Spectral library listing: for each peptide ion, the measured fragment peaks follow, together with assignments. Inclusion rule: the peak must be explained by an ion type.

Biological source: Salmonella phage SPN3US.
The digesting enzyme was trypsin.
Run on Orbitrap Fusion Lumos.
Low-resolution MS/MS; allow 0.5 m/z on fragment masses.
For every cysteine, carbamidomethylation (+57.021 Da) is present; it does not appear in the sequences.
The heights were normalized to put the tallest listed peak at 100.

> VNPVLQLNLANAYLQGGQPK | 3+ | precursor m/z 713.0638
129.1 49 y1-H2O
136.2 65 imm(Y)
147.2 29 y1
186.2 32 a2
214.2 51 b2
226.2 33 y2-H2O
244.2 100 y2
311.2 30 b3
410.3 31 b4
486.3 59 y5
523.3 24 b5
614.3 61 y6
651.3 25 b6
709.4 47 y7-H2O
727.4 60 y7
890.4 46 y8
961.4 24 y9
1075.4 36 y10
P(correct): 99%

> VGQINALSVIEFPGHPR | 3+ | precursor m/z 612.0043
120.2 34 imm(F)
157.1 13 b2
175.2 7 y1
272.2 25 y2
282.3 42 y5^2+
285.2 33 b3
370.2 7 a4
409.3 9 y3
466.3 15 y4
484.3 9 a5
495.2 7 b5-NH3
563.3 100 y5
564.2 35 y5 M+1
566.3 8 b6-NH3
570.2 9 y10^2+
583.3 7 b6
710.3 44 y6
711.4 20 y6 M+1
719.1 11 y13^2+
765.4 9 b8-H2O
839.4 46 y7
840.3 28 y7 M+1
864.5 7 b9-H2O
865.5 7 b9-NH3
868.4 7 y16^2+
952.4 29 y8
1051.5 9 y9
1052.4 7 y9 M+1
1138.5 15 y10
P(correct): 99%

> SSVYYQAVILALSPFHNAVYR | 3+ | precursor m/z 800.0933
136.1 82 imm(Y)
147.1 32 a2
175.1 37 y1 or b2
256.1 100 b3-H2O
274.1 41 b3
437.2 27 y3 or b4
502.2 34 y8^2+
545.9 29 y9^2+
563.2 36 b10^2+
593.3 33 y10-H2O^2+
694.3 41 y12^2+
751.1 87 y13^2+
759.4 32 y6
835.8 35 y15^2+
899.8 32 y16^2+
981.5 56 b18^2+ or y17^2+
1003.4 99 y8
1063.1 28 y18^2+
1090.3 70 y9
1203.4 36 y10
1274.5 34 y11
P(correct): 99%

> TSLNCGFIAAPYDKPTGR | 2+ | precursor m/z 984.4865
136.1 10 imm(Y)
175.2 10 y1
189.0 10 b2
284.2 23 b3-H2O
388.1 10 a4
413.2 9 y4-NH3
416.2 18 b4
430.2 66 y4
431.3 16 y4 M+1
541.3 10 y5-NH3
558.3 100 y5
559.4 45 y5 M+1
576.2 14 b5
673.4 9 y6
763.3 17 b7-NH3
876.3 9 b8-NH3
933.5 79 y8
1004.5 38 y9
1075.5 48 y10
1188.6 16 y11
P(correct): 99%